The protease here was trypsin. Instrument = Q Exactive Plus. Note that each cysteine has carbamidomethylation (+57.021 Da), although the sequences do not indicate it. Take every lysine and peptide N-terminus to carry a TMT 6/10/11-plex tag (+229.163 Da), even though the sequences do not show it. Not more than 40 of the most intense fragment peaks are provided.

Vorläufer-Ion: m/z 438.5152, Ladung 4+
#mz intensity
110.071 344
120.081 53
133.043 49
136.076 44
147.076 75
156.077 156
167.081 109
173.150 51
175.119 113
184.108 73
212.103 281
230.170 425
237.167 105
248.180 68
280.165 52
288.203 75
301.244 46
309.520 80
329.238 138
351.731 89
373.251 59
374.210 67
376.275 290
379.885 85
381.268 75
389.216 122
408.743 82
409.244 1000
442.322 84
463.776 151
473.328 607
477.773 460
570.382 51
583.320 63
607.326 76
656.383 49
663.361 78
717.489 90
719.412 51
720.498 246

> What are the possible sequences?
1. KDDHPNLPK, 99%

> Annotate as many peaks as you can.
110.07  immonium H
184.11  int. PN-CO
212.10  int. PN
230.17  whole tag
237.17  y_2++
351.73  b_2++
376.28  y_1+
389.22  b_6+++
409.24  b_3++
473.33  y_2+
477.77  b_4++
583.32  b_6++

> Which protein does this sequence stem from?
Albumin (ALB, P35747), residues 130 to 138 (not unique: other genes encoding it, 1).

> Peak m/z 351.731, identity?
m/z 351.731 is identified as b_2++, representing the first 2 residues (KD), charge 2+.

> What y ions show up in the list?
y1 and y2.

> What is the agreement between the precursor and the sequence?
That is an error of -1.7 ppm, since the calculated m/z is 438.5159.